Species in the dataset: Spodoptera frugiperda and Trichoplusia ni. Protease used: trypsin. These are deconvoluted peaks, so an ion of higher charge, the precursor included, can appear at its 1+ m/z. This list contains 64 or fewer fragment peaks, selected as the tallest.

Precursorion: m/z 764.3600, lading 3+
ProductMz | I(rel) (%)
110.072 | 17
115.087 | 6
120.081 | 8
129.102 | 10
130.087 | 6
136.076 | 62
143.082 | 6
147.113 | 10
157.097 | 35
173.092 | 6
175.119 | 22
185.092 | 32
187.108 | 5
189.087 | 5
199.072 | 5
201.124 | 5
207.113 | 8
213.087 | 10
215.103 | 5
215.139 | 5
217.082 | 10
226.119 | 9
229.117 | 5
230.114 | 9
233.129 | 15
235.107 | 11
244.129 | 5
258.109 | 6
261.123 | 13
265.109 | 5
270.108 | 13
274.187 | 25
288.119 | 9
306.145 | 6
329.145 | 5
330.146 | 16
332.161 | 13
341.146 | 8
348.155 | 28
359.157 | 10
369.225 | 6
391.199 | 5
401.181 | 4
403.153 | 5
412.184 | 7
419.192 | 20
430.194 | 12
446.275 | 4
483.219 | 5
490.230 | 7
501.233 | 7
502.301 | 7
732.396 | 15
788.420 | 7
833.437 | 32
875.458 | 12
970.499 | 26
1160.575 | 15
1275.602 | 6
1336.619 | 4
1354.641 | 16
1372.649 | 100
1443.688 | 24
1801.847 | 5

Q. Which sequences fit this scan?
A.
1. SPYAAADTAAPDW(kyn)HTTEVEVR (good, 90%)

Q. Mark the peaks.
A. 110.072 = H immonium, 115.087 = internal-AA-CO, 136.076 = Y immonium, 143.082 = internal-AA, 157.097 = a_2, 173.092 = internal-TA, 175.119 = y_1, 185.092 = b_2, 189.087 = internal-DT-CO, 199.072 = internal-DT-H2O, 201.124 = internal-EV-CO, 207.113 = internal-YA-CO, 213.087 = internal-PD, 217.082 = internal-DT, 226.119 = internal-TAA-H2O, 229.117 = internal-EV, 233.129 = internal-PY-CO, 235.107 = internal-YA, 244.129 = internal-TAA, 258.109 = internal-AAD, 261.123 = internal-PY, 270.108 = internal-ADT-H2O, 274.187 = y_2, 288.119 = internal-ADT, 306.145 = internal-YAA, 329.145 = internal-AAAD, 330.146 = b_3-H2O, 332.161 = internal-PYA, 348.155 = b_3, 359.157 = internal-AADT, 391.199 = a_4, 401.181 = b_4-H2O, 419.192 = b_4, 490.230 = b_5, 502.301 = y_4, 732.396 = y_6, 833.437 = y_7, 970.499 = y_8, 1160.575 = y_9, 1275.602 = y_10, 1354.641 = y_11-H2O, 1372.649 = y_11, 1443.688 = y_12, 1801.847 = y_16

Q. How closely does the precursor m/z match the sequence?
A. With a calculated m/z of 764.3573, the error comes to +3.5 ppm.